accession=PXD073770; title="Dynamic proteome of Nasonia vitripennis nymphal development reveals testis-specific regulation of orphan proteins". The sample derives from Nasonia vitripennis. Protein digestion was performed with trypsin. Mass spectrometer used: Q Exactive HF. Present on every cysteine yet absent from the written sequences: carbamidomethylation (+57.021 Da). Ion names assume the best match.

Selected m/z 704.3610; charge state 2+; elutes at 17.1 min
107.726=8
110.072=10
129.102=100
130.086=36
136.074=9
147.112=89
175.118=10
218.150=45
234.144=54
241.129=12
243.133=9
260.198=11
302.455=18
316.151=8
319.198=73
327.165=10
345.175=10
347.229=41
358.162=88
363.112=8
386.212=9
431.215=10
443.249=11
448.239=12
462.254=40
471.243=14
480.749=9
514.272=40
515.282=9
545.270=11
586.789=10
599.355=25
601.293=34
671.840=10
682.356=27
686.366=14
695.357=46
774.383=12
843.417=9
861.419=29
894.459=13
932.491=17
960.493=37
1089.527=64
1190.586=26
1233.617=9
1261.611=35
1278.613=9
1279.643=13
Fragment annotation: 129.10 is y1-H2O; 130.09 is y1-NH3; 136.07 is Y immonium; 147.11 is y1; 218.15 is y2; 241.13 is b2-NH3; 316.15 is internal-SVE; 319.20 is y3; 386.21 is b3; 431.22 is b7++; 448.24 is y4; 480.75 is b8++; 514.27 is b4; 545.27 is b9++; 586.79 is b10-H2O++; 695.36 is precursor-H2O++; 774.38 is b6; 843.42 is b7-H2O; 861.42 is b7; 894.46 is y8; 932.49 is a8; 960.49 is b8; 1089.53 is b9; 1190.59 is b10; 1233.62 is a11; 1261.61 is b11
Ranked matches:
1) TRQQPYSVETAK | 90%
Chemical formula: C60H98N18O21 | Precursor mass error: -5.6 ppm | Intensity explained: 62% | Backbone bonds with an ion: 8 of 11 | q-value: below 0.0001 | Order taken from the database: T1-Q3, P5-Y6